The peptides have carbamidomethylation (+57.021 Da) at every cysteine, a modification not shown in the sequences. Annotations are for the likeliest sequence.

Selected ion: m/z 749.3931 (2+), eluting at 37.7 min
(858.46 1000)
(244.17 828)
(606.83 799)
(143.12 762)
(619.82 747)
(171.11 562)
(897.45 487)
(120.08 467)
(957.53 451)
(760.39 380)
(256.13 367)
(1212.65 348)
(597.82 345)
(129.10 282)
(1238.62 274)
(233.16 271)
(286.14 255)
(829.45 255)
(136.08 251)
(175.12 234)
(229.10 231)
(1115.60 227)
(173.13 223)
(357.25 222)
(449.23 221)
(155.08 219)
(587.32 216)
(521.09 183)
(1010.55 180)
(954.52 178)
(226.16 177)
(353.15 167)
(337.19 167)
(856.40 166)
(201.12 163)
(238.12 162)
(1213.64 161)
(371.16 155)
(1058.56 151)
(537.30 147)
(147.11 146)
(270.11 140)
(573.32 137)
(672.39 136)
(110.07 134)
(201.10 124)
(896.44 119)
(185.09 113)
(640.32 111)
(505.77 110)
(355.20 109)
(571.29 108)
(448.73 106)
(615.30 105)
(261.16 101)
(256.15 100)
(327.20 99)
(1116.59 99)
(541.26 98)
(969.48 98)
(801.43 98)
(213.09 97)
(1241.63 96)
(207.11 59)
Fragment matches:
mz,ion
147.11,y1+ +K
244.17,y2+ +P
357.25,y3+ +L
573.32,y5+ +TD
672.39,y6+ +V
801.43,y7+ +E
858.46,y8+ +G
957.53,y9+ +V
1058.56,y10+ +T
1115.60,y11+ +G
1212.65,y12+ +P
606.83,y12++
171.11,b2+ +GI
286.14,b3+ +D
541.26,b6+ +PGT
640.32,b7+ +V
129.10,y1-H2O+
226.16,y2-H2O+
597.82,y12-H2O++
143.12,a2+
155.08,int PG
173.13,int TV-CO
185.09,int DP-CO
201.12,int TV
213.09,int DP
238.12,int PGT-H2O
256.13,int PGT
270.11,int DPG
355.20,int PGTV
371.16,int DPGT
Possible peptides:
1. GIDPGTVGEVTDLPK, near certain, 99%
Modified residues: none | Explained intensity: 56%

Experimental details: The sample is from Myxococcus xanthus DK 1622. Experimental condition: strain: DK1622 derivative. The peptides result from digestion with trypsin. What were the spectra measured on? Q Exactive.